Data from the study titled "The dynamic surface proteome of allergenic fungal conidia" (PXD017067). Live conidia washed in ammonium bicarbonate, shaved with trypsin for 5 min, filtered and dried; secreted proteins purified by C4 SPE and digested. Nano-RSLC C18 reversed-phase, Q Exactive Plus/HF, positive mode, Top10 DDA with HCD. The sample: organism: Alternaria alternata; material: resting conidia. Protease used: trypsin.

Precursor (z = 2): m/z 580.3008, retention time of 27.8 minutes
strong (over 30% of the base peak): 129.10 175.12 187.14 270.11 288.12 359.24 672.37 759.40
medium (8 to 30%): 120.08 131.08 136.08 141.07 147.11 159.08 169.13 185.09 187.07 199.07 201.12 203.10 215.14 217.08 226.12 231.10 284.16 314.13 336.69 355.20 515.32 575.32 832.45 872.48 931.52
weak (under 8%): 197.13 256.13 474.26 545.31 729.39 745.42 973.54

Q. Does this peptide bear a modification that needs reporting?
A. None.

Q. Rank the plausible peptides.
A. ADTLSPTDLAR - 99%

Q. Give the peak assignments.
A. y7 = 759.40; y6 = 672.37; b3-H2O = 270.11; y3 = 359.24; internal TL-CO = 187.14; b3 = 288.12; y1 = 175.12; b2 = 187.07; y8 = 872.48; a2 = 159.08; internal DT = 217.08; internal TL = 215.14; y5 = 575.32; internal LS = 201.12; y6 2+ = 336.69; internal PTD = 314.13; internal DT-H2O = 199.07; internal SP = 185.09; y4 = 474.26; internal TL-H2O = 197.13; y9 = 973.54